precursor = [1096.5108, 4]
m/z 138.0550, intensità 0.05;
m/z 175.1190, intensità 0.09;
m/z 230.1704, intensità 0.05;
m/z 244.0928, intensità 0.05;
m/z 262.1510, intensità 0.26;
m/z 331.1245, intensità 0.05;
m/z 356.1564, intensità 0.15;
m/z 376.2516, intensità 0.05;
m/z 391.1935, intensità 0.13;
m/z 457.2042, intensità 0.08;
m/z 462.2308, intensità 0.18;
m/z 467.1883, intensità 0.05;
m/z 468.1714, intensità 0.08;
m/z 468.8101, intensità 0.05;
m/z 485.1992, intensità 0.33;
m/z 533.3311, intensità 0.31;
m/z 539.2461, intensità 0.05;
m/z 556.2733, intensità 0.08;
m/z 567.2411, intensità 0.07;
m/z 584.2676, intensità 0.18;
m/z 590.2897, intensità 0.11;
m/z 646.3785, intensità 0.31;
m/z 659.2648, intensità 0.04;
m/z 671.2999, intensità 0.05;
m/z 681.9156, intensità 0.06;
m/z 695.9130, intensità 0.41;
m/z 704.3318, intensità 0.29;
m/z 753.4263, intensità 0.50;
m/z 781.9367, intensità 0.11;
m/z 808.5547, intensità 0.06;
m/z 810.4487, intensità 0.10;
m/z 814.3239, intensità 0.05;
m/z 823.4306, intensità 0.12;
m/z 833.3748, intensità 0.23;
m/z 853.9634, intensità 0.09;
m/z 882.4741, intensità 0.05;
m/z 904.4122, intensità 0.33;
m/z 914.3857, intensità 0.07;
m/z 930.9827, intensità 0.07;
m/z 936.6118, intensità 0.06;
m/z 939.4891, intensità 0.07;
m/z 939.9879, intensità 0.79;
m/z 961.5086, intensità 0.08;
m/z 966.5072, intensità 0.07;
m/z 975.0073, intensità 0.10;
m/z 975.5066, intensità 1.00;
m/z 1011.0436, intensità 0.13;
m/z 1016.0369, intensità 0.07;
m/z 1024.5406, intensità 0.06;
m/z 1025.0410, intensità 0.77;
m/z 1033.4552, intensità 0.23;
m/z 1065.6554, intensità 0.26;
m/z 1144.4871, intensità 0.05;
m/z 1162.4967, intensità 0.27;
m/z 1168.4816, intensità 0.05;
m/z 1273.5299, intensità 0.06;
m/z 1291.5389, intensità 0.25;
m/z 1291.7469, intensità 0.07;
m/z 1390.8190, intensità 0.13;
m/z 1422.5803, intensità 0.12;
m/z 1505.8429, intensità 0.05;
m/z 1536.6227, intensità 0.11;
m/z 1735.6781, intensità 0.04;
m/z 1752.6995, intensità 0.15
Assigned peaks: 175.1190 y1 +R, 262.1510 y2 +S, 391.1935 y3 +E, 462.2308 y4 +A, 590.2897 y5 +Q, 704.3318 y6 +N, 833.3748 y7 +E, 904.4122 y8 +A, 1033.4552 y9 +E, 1162.4967 y10 +E, 1291.5389 y11 +E, 1422.5803 y12 +M, 1536.6227 y13 +N, 1752.6995 y15 +SE, 1168.4816 y21++, 376.2516 b1 +[+304.2071]-A, 808.5547 b2 +K[+304.2071], 936.6118 b3 +Q, 468.8101 b3++, 1065.6554 b4 +E, 533.3311 b4++, 1291.7469 b6 +PE, 646.3785 b6++, 1390.8190 b7 +V, 695.9130 b7++, 939.4891 b13++, 975.0073 b14++ +A, 1024.5406 b15++ +V, 1144.4871 y10-H2O, 1273.5299 y11-H2O, 1735.6781 y15-NH3, 930.9827 b13-NH3++, 966.5072 b14-NH3++, 1016.0369 b15-NH3++, 244.0928 int(NE), 331.1245 int(SEN), 356.1564 int(PSGN), 485.1992 int(PSGNE), 584.2676 int(PSGNEV)
First choice: [+304.2071]-AK[+304.2071]QEPEVNGGSGDAVPSGNEVSENMEEEAENQAESR [0.90]
Molecular formula: C165[13C]14H286N48[15N]4O73S
Calculated mass: 4382.0338 Da
Precursor mass error: -4.5 ppm
Explained intensity: 56%
Cleavages seen: 23 of 35
Protein match: Nuclear autoantigenic sperm protein (NASP, P49321)
Position in protein: 735-770
Species: Homo sapiens

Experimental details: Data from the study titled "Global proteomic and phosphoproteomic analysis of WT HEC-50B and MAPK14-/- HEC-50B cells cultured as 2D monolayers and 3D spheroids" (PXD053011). Organism of origin: Homo sapiens. Sample details: strain: HEC-50B; material: cells; time: 12 days culture; extract: phosphopeptides (Fe-NTA enrichment); mixed conditions: wild type and MAPK14 knockout, 2D monolayer and 3D spheroid; fraction: 2. Digestion: trypsin. Acquired on Orbitrap Exploris 480 with HCD.